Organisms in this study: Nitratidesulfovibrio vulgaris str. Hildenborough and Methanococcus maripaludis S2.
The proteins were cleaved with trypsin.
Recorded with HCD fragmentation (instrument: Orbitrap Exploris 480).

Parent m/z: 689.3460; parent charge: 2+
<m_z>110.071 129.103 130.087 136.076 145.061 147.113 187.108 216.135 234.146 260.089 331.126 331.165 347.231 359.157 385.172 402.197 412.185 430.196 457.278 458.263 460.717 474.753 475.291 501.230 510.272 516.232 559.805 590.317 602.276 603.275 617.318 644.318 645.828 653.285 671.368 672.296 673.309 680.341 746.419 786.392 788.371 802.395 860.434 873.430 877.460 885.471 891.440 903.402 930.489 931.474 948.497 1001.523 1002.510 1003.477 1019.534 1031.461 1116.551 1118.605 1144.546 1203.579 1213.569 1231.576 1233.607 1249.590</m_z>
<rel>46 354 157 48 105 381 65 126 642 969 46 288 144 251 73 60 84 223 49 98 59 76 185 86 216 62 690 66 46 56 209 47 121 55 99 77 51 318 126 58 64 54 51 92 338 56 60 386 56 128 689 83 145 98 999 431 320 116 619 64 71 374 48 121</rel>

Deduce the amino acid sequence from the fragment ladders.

The precursor, m/z 689.3460 with charge state 2+, has neutral mass 1376.677 Da.

Series: y; read from: C-terminus; start: water plus a proton (19.018):
y1 147.113: +128.095 = K
y2 234.146: +87.033 = S
y3 347.231: +113.085 = L/I
y4 475.291: +128.060 = Q
y5 590.317: +115.026 = D
y6 746.419: +156.102 = R
y7 877.460: +131.041 = M
y8 948.497: +71.037 = A
y9 1019.534: +71.037 = A
y10 1118.605: +99.071 = V
Delta (MH+ - last y): 259.08 = a gap consistent with M + Q

Series: b; read from: N-terminus; start: a proton (1.007):
b2 145.061: +144.054 = a gap consistent with G + S
b3 260.089: +115.028 = D
b4 359.157: +99.068 = V
b5 430.196: +71.039 = A
b6 501.230: +71.034 = A
b8 788.371: +287.141 = a gap consistent with M + R, or T + W
b9 903.402: +115.031 = D
b10 1031.461: +128.059 = Q
b11 1144.546: +113.085 = L/I
b12 1231.576: +87.030 = S
Between the last b ion and the whole peptide (MH+ - H2O): 128.10 = K

That gives [gap 144.054]DVAAMRDQLSK; these steps do not settle the rest. L is written for L/I.

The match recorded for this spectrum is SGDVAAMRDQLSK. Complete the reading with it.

SG accounts for the 144.054 gap (calc. 144.053).
Whole peptide: calculated 1376.672 Da, measured 1376.677.

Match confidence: 99%
Fragment ions: 129.10 y1-H2O; 130.09 y1-NH3; 145.06 b2; 147.11 y1; 216.14 y2-H2O; 234.15 y2; 260.09 b3; 331.17 a4; 347.23 y3; 359.16 b4; 402.20 a5; 412.19 b5-H2O; 430.20 b5; 457.28 y4-H2O; 458.26 y4-NH3; 474.75 y8++; 475.29 y4; 501.23 b6; 510.27 y9++; 516.23 b10++; 559.81 y10++; 590.32 y5; 617.32 y11++; 645.83 y12++; 680.34 precursor-H2O++; 746.42 y6; 788.37 b8; 860.43 y7-NH3; 877.46 y7; 903.40 b9; 930.49 y8-H2O; 931.47 y8-NH3; 948.50 y8; 1001.52 y9-H2O; 1002.51 y9-NH3; 1019.53 y9; 1031.46 b10; 1116.55 a11; 1118.61 y10; 1144.55 b11; 1203.58 a12; 1213.57 b12-H2O; 1231.58 b12